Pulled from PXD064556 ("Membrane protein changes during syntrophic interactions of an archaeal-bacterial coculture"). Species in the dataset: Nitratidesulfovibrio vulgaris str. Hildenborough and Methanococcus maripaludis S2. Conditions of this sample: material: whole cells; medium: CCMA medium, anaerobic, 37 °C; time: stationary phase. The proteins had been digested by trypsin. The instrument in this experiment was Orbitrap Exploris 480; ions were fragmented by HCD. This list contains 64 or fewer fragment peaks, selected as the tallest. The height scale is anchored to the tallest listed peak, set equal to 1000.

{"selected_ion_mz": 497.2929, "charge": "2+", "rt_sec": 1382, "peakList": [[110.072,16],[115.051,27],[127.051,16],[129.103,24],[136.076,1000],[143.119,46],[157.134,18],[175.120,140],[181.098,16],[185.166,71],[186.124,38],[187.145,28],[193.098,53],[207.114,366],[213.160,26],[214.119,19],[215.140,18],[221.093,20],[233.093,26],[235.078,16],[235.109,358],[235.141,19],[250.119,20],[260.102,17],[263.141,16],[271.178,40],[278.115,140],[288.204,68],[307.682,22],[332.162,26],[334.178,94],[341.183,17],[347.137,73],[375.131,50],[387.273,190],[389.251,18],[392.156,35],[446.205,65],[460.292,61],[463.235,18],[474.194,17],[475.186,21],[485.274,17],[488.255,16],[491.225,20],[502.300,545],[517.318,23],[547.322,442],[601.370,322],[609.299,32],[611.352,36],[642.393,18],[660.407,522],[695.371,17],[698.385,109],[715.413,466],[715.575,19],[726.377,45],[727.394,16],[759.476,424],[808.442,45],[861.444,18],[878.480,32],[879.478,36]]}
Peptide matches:
1. AYVISATIR: secure, 99%
Mods: none | Monoisotopic mass: 992.5655 Da | Matched intensity: 56% | Backbone bonds with an ion: 7 of 8 | Protein's organism: Nitratidesulfovibrio vulgaris | Order not fixed by the main ion series: A1-Y2
Fragment ions: 175.120 [y1 +R] | 288.204 [y2 +I] | 389.251 [y3 +T] | 460.292 [y4 +A] | 547.322 [y5 +S] | 660.407 [y6 +I] | 759.476 [y7 +V] | 235.109 [b2 +AY] | 334.178 [b3 +V] | 271.178 [y2-NH3] | 642.393 [y6-H2O] | 207.114 [a2] | 185.166 [internal VI-CO] | 187.145 [internal TI-CO] | 213.160 [internal VI] | 215.140 [internal TI] | 263.141 [internal YV] | 136.076 [Imm-Y]
Likely also present: GGYNVDVLR (2+, m/z 496.76): 115.051 [b2] | 278.115 [b3] | 387.273 [y3] | 392.156 [b4] | 491.225 [b5] | 502.300 [y4] | 601.370 [y5] | 715.413 [y6] | 878.480 [y7]